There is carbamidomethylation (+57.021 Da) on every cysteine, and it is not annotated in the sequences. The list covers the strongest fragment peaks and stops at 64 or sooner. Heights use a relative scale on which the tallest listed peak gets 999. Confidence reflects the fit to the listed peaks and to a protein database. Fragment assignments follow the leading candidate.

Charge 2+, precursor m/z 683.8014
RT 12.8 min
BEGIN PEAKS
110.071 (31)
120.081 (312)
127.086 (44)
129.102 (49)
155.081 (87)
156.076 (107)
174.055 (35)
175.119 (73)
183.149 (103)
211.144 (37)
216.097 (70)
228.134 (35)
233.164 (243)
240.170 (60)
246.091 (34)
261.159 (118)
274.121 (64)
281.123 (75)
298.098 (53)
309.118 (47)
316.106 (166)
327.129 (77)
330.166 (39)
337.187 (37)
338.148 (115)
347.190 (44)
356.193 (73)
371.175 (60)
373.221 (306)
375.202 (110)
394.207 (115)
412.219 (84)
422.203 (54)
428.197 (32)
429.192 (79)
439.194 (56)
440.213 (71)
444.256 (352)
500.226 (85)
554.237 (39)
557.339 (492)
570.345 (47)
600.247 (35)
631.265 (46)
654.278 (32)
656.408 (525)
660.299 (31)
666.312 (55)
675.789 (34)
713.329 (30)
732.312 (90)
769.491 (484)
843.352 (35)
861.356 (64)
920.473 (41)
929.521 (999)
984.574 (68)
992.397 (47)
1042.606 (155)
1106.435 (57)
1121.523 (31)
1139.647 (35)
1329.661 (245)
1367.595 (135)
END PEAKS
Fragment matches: 156.076: y1, 316.106: y2, 429.192: y3, 500.226: y4, 631.265: y5, 732.312: y6, 861.356: y7, 992.397: y8, 1106.435: y9, 261.159: b2, 375.202: b3, 298.098: y2-H2O, 843.352: y7-H2O, 233.164: a2, 110.071: imm H, 120.081: imm F
Peptide: FLNMETMALCH (0.99)
Mods: only the fixed ones | Elemental formula: C58H91N15O17S3 | Explained intensity: 22% | Cleavages seen: 9 of 10 | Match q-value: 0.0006 | Residues the ladder does not order: F1-L2

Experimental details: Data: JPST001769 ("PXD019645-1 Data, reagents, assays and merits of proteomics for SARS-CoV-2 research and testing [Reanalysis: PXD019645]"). The proteins were cleaved with trypsin. Data acquired on Orbitrap Fusion Lumos.